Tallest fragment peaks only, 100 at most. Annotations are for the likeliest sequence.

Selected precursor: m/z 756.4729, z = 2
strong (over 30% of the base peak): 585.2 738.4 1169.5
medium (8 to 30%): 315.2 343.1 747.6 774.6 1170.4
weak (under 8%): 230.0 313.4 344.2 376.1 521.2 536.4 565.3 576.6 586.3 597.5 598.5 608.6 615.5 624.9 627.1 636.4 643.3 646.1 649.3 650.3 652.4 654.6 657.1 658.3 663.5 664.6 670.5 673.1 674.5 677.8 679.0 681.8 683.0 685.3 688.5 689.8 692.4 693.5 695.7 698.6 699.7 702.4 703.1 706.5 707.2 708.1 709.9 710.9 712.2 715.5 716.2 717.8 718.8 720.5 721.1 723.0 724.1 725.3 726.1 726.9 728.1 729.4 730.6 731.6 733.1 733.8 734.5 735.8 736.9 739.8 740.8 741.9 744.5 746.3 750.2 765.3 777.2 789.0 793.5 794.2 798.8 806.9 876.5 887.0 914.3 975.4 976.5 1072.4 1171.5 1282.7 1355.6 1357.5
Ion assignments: [(649.3, "y3 +LC(cam)K(tmt)"), (777.2, "y4 +Q"), (876.5, "y5 +V"), (1072.4, "y7 +PV"), (1169.5, "y8 +P"), (585.2, "y8(2+)"), (343.1, "b1 +(tmt)-I"), (636.4, "b4 +PPV"), (315.2, "a1"), (747.6, "p-H2O(2+)"), (1170.4, "y8 iso1")]
First choice: (tmt)-IPPVVQLC(cam)K(tmt), probability 0.99
Modifications: a TMT 6/10/11-plex tag on the N-terminus, carbamidomethylation on C8 and a TMT 6/10/11-plex tag on K9; Theoretical neutral mass: 1510.9311 Da; Mass error: +0.1 ppm; Organism: Saccharomyces cerevisiae

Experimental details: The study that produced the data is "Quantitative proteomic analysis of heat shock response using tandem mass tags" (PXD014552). The sample was prepared from Saccharomyces cerevisiae. Conditions of this sample: run type: fraction series; method: TMT 2-plex, multinotch SPS-MS3, Orbitrap Fusion; fraction: fraction 8. Expect fragment mass errors of up to 0.5 m/z.